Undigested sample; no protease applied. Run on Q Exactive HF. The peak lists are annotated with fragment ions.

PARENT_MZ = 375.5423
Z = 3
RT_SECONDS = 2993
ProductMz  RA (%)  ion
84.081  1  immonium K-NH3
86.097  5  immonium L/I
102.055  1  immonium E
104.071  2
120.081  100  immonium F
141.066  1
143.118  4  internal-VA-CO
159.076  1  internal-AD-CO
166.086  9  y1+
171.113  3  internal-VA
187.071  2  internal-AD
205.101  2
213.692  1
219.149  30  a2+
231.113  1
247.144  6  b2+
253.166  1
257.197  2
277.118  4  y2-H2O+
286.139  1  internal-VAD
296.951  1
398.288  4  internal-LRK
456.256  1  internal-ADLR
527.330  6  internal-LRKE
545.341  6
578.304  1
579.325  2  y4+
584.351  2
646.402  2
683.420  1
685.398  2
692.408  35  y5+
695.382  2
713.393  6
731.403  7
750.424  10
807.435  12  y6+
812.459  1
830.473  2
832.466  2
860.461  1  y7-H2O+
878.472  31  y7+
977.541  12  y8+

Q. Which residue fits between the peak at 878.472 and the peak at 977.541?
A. gap=99.069; residue=valine (V); residue mass=99.068

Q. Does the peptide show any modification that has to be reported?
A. No, none to report.

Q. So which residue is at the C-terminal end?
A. F, phenylalanine.

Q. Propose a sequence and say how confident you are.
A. FVADLRKEF [99%]

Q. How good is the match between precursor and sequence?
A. The error is +2.2 ppm relative to the theoretical m/z of 375.5415.